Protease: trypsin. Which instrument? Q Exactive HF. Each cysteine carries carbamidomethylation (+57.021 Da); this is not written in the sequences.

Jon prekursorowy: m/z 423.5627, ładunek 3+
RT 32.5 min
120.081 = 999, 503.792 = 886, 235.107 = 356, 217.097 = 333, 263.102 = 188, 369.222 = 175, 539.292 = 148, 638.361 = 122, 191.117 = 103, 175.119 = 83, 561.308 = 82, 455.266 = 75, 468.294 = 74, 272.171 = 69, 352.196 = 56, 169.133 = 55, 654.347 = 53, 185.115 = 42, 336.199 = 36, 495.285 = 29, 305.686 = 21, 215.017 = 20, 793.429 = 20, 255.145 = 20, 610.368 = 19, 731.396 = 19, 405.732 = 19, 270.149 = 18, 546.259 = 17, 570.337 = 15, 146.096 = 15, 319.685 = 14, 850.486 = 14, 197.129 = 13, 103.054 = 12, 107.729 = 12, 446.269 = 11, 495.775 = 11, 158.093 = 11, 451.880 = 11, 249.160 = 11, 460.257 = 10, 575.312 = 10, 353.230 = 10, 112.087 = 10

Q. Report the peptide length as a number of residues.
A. Residues: 11.

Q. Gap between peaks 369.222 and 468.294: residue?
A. gap=99.072; residue=valine (V); residue mass=99.068

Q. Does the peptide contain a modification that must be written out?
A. No.

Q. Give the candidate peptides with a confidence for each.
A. FDPVRGEVPPR 99%

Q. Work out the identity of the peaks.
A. y1 +R (175.119); y2 +P (272.171); y3 +P (369.222); y3^2+ (185.115); y4 +V (468.294); y6 +GE (654.347); y7^2+ +R (405.732); y8^2+ +V (455.266); y9^2+ +P (503.792); y9^3+ (336.199); y10^2+ +D (561.308); b2 +FD (263.102); y1-NH3 (158.093); y2-NH3 (255.145); y3-NH3 (352.196); y7-NH3 (793.429); y8-H2O^2+ (446.269); y9-NH3^2+ (495.285); a2 (235.107); internal-PV-CO (169.133); internal-PV (197.129); internal-PVR (353.230); internal-PVRGE (539.292); internal-PVRGEV (638.361); immonium R-NH3 (112.087); immonium F (120.081)